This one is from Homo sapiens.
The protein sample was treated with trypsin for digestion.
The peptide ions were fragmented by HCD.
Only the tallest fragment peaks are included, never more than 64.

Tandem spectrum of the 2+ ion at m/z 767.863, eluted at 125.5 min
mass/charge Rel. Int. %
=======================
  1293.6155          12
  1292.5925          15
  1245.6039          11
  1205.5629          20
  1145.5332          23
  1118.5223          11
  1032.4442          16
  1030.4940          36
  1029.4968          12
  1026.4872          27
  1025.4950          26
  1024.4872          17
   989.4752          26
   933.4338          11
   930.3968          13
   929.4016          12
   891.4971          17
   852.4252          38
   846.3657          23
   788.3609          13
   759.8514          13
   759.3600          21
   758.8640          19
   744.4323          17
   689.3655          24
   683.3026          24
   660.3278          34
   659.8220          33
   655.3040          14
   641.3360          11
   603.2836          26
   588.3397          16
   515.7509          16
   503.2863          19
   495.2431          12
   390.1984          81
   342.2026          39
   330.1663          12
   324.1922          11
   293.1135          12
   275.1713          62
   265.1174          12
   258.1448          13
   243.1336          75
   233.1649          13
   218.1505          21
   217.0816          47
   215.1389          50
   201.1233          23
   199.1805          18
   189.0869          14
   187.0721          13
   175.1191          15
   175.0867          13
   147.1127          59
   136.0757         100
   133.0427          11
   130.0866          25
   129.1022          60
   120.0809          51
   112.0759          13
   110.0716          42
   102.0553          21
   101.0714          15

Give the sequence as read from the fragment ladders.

The precursor has m/z 767.863 and charge 2+, which gives a neutral mass of 1533.711 Da.

Reading the y ions from the C-terminus, with water plus a proton (19.018) as the start:
y1 147.1127: +128.0949 = K
y2 218.1505: +71.0378 = A
y3 275.1713: +57.0208 = G
y4 390.1984: +115.0271 = perhaps D
y5 503.2863: +113.0879 = L/I
y6 689.3655: +186.0792 = W
y7 852.4252: +163.0597 = Y
y8 989.4752: +137.0500 = H
y9 1118.5223: +129.0471 = E
y10 1205.5629: +87.0406 = S
From the last y ion up to MH+: 329.16 = a gap that this step does not resolve

Reading from the N-terminal end, the b series starts at a proton (1.007):
b2 217.0816: +216.0743 = tentatively D + T, or E + S, order unknown
b3 330.1663: +113.0847 = L/I
b(n) 683.3026: +353.1363 = a gap that this step does not resolve
b(n) 846.3657: +163.0631 = Y
b(n) 1032.4442: +186.0785 = W
b(n) 1145.5332: +113.0890 = L/I

So far the sequence reads (216.0743 Da)LSEHYWL(115.0271 Da)GAK, with masses in place of the unread parts. Mass does not tell L from I, so L stands for either.

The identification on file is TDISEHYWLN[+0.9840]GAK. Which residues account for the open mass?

Gap 216.0743 -> TD (216.075)
Gap 115.0271 -> N[+0.9840] (115.027)
Peptide mass: 1533.710 Da (calculated).

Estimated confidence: very high
Assigned peaks: {"immonium Y": 136.0757, "y4": 390.1984, "y3": 275.1713, "y1-18": 129.1022, "y1": 147.1127, "b2": 217.0816, "immonium H": 110.0716, "y7": 852.4252, "y11(2+) isotope": 660.3278, "y11(2+)": 659.8220, "y8": 989.4752, "y10(2+)": 603.2836, "y1-17": 130.0866, "y6": 689.3655, "b6": 683.3026, "b9": 1145.5332, "y2-17": 201.1233, "b7": 846.3657, "precursor-17(2+)": 759.3600, "y2": 218.1505, "immonium E": 102.0553, "y10": 1205.5629, "precursor-18(2+)": 758.8640, "y5": 503.2863, "b8": 1032.4442, "a6": 655.3040, "a2": 189.0869, "y3-17": 258.1448, "b3": 330.1663, "y8(2+)": 495.2431, "y9": 1118.5223}